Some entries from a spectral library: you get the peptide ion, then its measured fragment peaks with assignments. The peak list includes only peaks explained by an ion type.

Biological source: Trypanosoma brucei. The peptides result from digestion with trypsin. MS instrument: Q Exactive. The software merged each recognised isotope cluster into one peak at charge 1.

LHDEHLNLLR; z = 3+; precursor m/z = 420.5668
• 102.056; I=15 "imm(E)"
• 110.072; I=92 "imm(H)"
• 158.093; I=20 "y1-NH3"
• 175.119; I=84 "y1"
• 223.156; I=13 "a2"
• 251.150; I=27 "b2"
• 288.204; I=24 "y2"
• 373.184; I=19 "b6++"
• 382.136; I=18 "internal HDE"
• 401.289; I=23 "y3"
• 498.301; I=13 "y4-NH3"
• 515.331; I=79 "y4"
• 519.196; I=32 "internal HDEH"
• 604.284; I=28 "a5"
• 628.416; I=41 "y5"
• 632.279; I=28 "b5"
• 765.476; I=10 "y6"
• 894.518; I=10 "y7"
• 1009.546; I=38 "y8"
• 1146.604; I=100 "y9"
Confidence: 99%

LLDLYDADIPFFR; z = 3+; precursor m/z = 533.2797
• 120.081; I=41 "imm(F)"
• 136.076; I=14 "imm(Y)"
• 175.119; I=11 "y1"
• 199.180; I=14 "a2"
• 227.176; I=4 "b2"
• 245.129; I=3 "internal PF"
• 305.162; I=2 "y2-NH3"
• 322.187; I=2 "y2"
• 342.202; I=13 "b3"
• 465.163; I=3 "internal YDAD"
• 469.256; I=14 "y3"
• 566.310; I=100 "y4"
• 679.399; I=4 "y5"
Confidence: 99%

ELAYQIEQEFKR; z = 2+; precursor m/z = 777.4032
• 102.056; I=32 "a1"
• 120.081; I=10 "imm(F)"
• 136.076; I=100 "imm(Y)"
• 175.119; I=25 "y1"
• 215.140; I=28 "a2"
• 243.134; I=21 "b2"
• 314.171; I=19 "b3"
• 707.390; I=12 "y5"
• 836.431; I=32 "y6"
• 949.518; I=39 "y7"
• 1077.573; I=26 "y8"
• 1240.635; I=31 "y9"
• 1311.680; I=20 "y10"
Confidence: 98%

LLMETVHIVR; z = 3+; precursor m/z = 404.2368
• 102.055; I=7 "imm(E)"
• 104.053; I=23 "imm(M)"
• 110.072; I=14 "imm(H)"
• 173.129; I=8 "internal TV-CO"
• 175.119; I=23 "y1"
• 199.181; I=62 "a2"
• 201.124; I=5 "internal TV"
• 217.137; I=18 "internal LM-CO"
• 223.155; I=2 "internal HI-CO"
• 227.176; I=12 "b2"
• 233.096; I=22 "internal ME-CO"
• 237.135; I=3 "internal VH"
• 245.132; I=6 "internal LM"
• 251.151; I=5 "internal HI"
• 261.090; I=24 "internal ME"
• 274.187; I=12 "y2"
• 338.183; I=4 "internal TVH"
• 344.127; I=9 "internal MET-H2O"
• 362.138; I=12 "internal MET"
• 387.272; I=25 "y3"
• 524.331; I=100 "y4"
• 623.398; I=30 "y5"
• 706.438; I=6 "y6-H2O"
• 724.447; I=84 "y6"
• 835.480; I=32 "y7-H2O"
• 853.490; I=74 "y7"
• 966.512; I=7 "y8-H2O"
• 984.529; I=48 "y8"
• 1097.617; I=8 "y9"
Confidence: 99%